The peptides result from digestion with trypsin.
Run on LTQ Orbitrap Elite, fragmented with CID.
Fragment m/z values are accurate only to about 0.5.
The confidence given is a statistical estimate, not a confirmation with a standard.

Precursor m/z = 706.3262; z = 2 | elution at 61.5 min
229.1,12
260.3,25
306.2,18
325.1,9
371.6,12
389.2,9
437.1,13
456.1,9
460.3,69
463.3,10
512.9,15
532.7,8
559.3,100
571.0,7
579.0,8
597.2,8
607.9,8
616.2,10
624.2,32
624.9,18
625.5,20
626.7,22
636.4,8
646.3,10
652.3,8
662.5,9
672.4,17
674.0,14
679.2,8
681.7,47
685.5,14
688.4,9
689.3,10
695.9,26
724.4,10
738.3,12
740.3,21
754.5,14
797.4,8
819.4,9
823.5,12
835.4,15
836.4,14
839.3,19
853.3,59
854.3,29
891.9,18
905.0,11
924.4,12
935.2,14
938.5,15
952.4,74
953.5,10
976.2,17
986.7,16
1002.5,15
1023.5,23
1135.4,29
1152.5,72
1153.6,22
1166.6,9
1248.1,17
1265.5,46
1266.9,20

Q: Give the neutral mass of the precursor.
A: The m/z less the proton mass (1.00728), all multiplied by 2, is 1410.638 Da.

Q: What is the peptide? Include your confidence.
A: DLNMDC(triox)IVAEIK (90%)

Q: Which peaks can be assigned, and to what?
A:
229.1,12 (b2)
260.3,25 (y2)
306.2,18 (?)
325.1,9 (b3-H2O)
371.6,12 (?)
389.2,9 (y3)
437.1,13 (?)
456.1,9 (b4-H2O)
460.3,69 (y4)
463.3,10 (?)
512.9,15 (?)
532.7,8 (?)
559.3,100 (y5)
571.0,7 (?)
579.0,8 (?)
597.2,8 (?)
607.9,8 (?)
616.2,10 (?)
624.2,32 (?)
624.9,18 (?)
625.5,20 (?)
626.7,22 (?)
636.4,8 (?)
646.3,10 (?)
652.3,8 (?)
662.5,9 (?)
672.4,17 (y6)
674.0,14 (?)
679.2,8 (?)
681.7,47 (?)
685.5,14 (?)
688.4,9 (?)
689.3,10 (?)
695.9,26 (?)
724.4,10 (?)
738.3,12 (?)
740.3,21 (b6)
754.5,14 (?)
797.4,8 (?)
819.4,9 (?)
823.5,12 (y7)
835.4,15 (b7-H2O)
836.4,14 (?)
839.3,19 (?)
853.3,59 (b7)
854.3,29 (b7 isotope)
891.9,18 (?)
905.0,11 (?)
924.4,12 (a8)
935.2,14 (?)
938.5,15 (y8)
952.4,74 (b8)
953.5,10 (b8 isotope)
976.2,17 (?)
986.7,16 (?)
1002.5,15 (?)
1023.5,23 (b9)
1135.4,29 (b10-NH3)
1152.5,72 (b10)
1153.6,22 (b10 isotope)
1166.6,9 (y10-NH3)
1248.1,17 (?)
1265.5,46 (b11)
1266.9,20 (?)

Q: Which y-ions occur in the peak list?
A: y2, y3, y4, y5, y6, y7 and y8.

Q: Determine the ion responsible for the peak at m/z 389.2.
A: You are looking at y3 at m/z 389.2, which corresponds to the last 3 residues (EIK), charge 1+.